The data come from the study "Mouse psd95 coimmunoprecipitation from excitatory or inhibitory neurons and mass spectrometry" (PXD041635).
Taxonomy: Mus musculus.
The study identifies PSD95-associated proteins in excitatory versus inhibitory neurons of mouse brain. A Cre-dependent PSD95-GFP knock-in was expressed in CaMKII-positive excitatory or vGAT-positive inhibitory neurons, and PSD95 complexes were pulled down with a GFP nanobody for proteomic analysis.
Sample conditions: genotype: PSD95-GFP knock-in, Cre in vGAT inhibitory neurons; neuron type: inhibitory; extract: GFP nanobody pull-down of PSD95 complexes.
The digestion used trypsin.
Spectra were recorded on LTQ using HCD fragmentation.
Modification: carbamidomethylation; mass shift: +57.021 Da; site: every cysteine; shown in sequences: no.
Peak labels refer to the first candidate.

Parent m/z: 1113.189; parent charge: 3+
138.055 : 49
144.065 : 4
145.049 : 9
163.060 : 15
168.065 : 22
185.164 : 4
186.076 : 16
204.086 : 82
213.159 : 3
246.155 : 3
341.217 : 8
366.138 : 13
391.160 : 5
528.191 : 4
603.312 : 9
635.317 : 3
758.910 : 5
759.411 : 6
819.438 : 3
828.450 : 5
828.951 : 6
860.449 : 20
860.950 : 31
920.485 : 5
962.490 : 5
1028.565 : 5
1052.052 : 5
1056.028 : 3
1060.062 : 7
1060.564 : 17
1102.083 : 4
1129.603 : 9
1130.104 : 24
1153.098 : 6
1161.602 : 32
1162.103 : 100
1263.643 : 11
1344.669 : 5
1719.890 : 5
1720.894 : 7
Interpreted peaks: y2 246.155, y5 635.317, y7 819.438, y8 920.485, y14(2+) 758.910, b2 213.159, b3 341.217, b5 603.312, a2 185.164, HexNAc fragment oxonium 138.055, HexNAc fragment oxonium 144.065, HexNAc-2H2O oxonium 168.065, HexNAc-H2O oxonium 186.076, HexNAc oxonium 204.086, HexHexNAc oxonium 366.138, Hex2HexNAc oxonium 528.191, Y0(2+) 1060.062, Y1(2+) 1161.602, int QFD 391.160, y14(2+) isotope 759.411, Y0(2+) isotope 1060.564, Y1(2+) isotope 1162.103
Candidates, best first:
1. VLQFDPGTKN[+1216.4229]VTALLM[+15.9949]EAR picked at isotope +2 (highly likely)
Modified residues: an N-glycan of composition HexNAc2Hex5 on N10 and oxidation on M16; Chemical formula: C139H231N27O64S; Backbone bonds with an ion: 7 of 18; Protein: Glutamate receptor ionotropic, NMDA 1 (Grin1, P35438); Protein's organism: Mus musculus; Neutral mass: 3336.545 Da (M+2 peak)